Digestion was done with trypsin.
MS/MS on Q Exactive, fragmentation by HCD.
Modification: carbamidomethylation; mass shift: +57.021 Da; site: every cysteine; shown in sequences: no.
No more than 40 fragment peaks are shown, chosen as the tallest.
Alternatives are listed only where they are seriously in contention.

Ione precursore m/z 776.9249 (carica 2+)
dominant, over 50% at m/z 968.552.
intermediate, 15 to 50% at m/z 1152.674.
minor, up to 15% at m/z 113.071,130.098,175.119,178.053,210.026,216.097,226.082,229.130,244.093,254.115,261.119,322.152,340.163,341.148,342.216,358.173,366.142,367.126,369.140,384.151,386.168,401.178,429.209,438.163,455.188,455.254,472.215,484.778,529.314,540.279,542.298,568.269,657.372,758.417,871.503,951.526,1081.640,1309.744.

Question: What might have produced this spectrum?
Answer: NER[Deamidated]AIPITQTGPVR 90%

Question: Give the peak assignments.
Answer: 175.119: y1 | 216.097: a2 | 226.082: b2-H2O | 229.130: int R[Deamidated]A | 244.093: b2 | 340.163: int ER[Deamidated]A-H2O | 342.216: int R[Deamidated]AI | 358.173: int ER[Deamidated]A | 384.151: b3-NH3 | 401.178: b3 | 455.188: b4-NH3 | 472.215: b4 | 484.778: y9(2+) | 529.314: y5 | 568.269: b5-NH3 | 657.372: y6 | 758.417: y7 | 871.503: y8 | 951.526: y9-NH3 | 968.552: y9 | 1081.640: y10 | 1152.674: y11